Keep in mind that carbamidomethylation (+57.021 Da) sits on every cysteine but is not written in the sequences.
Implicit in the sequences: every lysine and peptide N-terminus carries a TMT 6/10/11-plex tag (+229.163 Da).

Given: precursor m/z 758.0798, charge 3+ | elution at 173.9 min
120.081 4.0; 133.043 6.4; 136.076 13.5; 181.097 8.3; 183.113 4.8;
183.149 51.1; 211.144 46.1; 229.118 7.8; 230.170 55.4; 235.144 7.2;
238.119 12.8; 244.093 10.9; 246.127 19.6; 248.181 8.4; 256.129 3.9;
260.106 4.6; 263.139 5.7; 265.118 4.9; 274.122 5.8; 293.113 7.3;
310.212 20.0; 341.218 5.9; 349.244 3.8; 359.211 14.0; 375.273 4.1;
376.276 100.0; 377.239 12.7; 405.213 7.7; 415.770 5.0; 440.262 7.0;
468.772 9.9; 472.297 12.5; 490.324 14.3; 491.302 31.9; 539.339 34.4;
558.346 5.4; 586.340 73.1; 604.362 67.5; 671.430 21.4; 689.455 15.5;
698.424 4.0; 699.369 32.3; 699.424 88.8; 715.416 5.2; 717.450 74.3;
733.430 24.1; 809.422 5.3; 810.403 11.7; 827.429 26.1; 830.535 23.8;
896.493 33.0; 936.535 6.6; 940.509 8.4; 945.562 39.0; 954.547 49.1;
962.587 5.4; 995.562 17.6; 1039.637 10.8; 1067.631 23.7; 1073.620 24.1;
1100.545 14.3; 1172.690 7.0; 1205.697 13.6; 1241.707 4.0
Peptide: FLNILDQVCIQCYK
How sure: 0.99
Modified residues: only the fixed ones
Calculated monoisotopic mass: 2271.2161 Da
Precursor error: +0.6 ppm
Explained intensity: 46%
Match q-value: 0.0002
Protein: Terminal uridylyltransferase 7 (TUT7, Q5VYS8)
Neutral mass: 2271.218 Da
Identified fragments: 120.081 -> Imm-F; 133.043 -> Imm-C(cam); 136.076 -> Imm-Y; 230.170 -> cleaved tag; 341.218 -> internal LNI; 349.244 -> a1; 376.276 -> y1; 377.239 -> b1; 490.324 -> b2; 539.339 -> y2; 604.362 -> b3; 689.455 -> a4; 699.369 -> y3; 717.450 -> b4; 809.422 -> y4-H2O; 810.403 -> y4-NH3; 827.429 -> y4; 830.535 -> b5; 940.509 -> y5; 945.562 -> b6; 1073.620 -> b7; 1100.545 -> y6; 1172.690 -> b8

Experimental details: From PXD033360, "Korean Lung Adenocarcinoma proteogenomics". organism=Homo sapiens. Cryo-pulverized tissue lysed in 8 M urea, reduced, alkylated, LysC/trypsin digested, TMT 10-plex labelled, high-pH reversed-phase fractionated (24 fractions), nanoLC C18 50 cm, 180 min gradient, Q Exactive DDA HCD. The protein sample was treated with trypsin for digestion. The spectra come from Q Exactive, and fragmentation was by HCD.